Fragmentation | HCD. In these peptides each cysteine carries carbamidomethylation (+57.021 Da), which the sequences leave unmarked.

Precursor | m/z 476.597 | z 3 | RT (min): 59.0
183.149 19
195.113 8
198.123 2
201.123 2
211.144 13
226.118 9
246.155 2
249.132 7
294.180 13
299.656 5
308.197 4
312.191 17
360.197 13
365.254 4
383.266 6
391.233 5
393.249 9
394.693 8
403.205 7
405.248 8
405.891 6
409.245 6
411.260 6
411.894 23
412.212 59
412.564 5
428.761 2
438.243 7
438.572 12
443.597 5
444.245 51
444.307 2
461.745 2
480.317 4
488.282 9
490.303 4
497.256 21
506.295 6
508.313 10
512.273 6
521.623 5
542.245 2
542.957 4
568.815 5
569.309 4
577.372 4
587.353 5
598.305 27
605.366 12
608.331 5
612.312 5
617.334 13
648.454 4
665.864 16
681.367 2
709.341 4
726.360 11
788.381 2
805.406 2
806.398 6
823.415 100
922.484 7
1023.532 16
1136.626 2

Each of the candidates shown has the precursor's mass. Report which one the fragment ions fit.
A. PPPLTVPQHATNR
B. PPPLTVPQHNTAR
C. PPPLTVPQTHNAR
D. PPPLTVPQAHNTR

C, i.e. PPPLTVPQTHNAR.

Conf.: high, 99%
Identified fragments: 183.15 int. PL-CO | 195.11 b2 | 198.12 int. PQ-CO | 201.12 int. TV | 211.14 int. PL | 226.12 int. PQ | 246.16 y2 | 249.13 y4++ | 294.18 int. PLT-H2O | 299.66 y5++ | 308.20 int. PPL | 312.19 int. PLT | 360.20 y3 | 403.21 y7-H2O++ | 405.25 b4 | 409.25 int. PPLT | 411.26 int. PLTV | 411.89 y11+++ | 412.21 y7++ | 444.25 y12+++ | 461.75 y8++ | 488.28 b5-H2O | 497.26 y4 | 506.30 b5 | 508.31 int. PPLTV | 512.27 y9++ | 568.82 y10++ | 577.37 a6 | 587.35 b6-H2O | 598.31 y5 | 605.37 b6 | 608.33 y11-H2O++ | 617.33 y11++ | 665.86 y12++ | 709.34 y6-NH3 | 726.36 y6 | 805.41 y7-H2O | 806.40 y7-NH3 | 823.42 y7 | 922.48 y8 | 1023.53 y9 | 1136.63 y10